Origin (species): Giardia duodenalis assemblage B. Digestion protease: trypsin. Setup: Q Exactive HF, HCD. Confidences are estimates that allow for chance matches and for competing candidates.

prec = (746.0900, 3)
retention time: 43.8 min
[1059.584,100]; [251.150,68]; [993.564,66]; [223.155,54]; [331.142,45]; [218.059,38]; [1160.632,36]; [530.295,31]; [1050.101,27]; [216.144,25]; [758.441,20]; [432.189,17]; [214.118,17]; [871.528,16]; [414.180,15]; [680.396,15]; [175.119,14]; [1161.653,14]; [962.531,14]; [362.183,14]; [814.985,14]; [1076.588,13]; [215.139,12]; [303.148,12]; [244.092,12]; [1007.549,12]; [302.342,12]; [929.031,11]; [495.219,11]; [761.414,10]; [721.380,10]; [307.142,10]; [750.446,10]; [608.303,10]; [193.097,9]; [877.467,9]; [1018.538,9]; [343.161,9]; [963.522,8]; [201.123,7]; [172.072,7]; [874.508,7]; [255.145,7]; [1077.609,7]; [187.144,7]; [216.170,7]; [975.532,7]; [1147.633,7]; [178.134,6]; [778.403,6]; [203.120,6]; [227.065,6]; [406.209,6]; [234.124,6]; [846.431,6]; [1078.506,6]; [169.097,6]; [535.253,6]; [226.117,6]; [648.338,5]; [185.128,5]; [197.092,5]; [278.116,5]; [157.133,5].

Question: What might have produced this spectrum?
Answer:
#1 HLEDLLGVPVRPSVNPGALPR, probability 0.99

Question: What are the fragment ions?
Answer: y1 = 175.119, y10 = 1007.549, y13 2+ = 680.396, y15 2+ = 758.441, y16 2+ = 814.985, y17 2+ = 871.528, y18 2+ = 929.031, y19 2+ = 993.564, y20 2+ = 1050.101, b2 = 251.150, b4 = 495.219, b5 = 608.303, b6 = 721.380, b7 = 778.403, b8 = 877.467, y2-NH3 = 255.145, b3-H2O = 362.183, a2 = 223.155, internal-PGA = 226.117

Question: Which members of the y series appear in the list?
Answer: y1, y10, y13, y15, y16, y17, y18, y19 and y20.